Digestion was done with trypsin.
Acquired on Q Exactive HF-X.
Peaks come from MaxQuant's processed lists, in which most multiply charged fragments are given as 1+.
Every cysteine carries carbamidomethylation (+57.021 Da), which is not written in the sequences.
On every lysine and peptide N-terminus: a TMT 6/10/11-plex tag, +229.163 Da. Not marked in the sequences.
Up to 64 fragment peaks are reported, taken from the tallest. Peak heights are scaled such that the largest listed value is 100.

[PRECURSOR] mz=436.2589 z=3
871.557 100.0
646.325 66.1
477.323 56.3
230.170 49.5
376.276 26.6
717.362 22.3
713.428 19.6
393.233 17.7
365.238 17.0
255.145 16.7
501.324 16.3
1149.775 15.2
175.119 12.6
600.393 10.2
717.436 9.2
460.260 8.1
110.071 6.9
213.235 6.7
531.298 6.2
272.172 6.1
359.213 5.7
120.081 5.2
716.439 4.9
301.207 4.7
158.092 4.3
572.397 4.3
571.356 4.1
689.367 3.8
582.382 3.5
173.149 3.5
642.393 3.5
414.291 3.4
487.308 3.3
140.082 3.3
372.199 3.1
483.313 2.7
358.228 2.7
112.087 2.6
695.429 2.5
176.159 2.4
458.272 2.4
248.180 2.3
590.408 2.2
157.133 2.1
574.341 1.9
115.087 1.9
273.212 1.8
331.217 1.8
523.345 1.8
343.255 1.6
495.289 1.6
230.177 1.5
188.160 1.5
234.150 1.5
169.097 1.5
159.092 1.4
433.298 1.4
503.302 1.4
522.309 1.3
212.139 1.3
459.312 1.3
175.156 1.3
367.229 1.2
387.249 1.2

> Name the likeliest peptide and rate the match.
ETADAITK
Reliability: 0.99
Alternatives: none close

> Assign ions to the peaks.
646.325 = b4, 477.323 = y2, 230.170 = cleaved tag, 376.276 = y1, 717.362 = b5, 460.260 = b2, 531.298 = b3, 359.213 = b1, 572.397 = y3-H2O, 689.367 = a5, 590.408 = y3, 331.217 = a1, 503.302 = a3, 459.312 = y2-H2O

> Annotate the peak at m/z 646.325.
m/z 646.325 represents b4, namely the first 4 residues (ETAD), charge 1+.

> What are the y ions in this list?
y1, y2 and y3.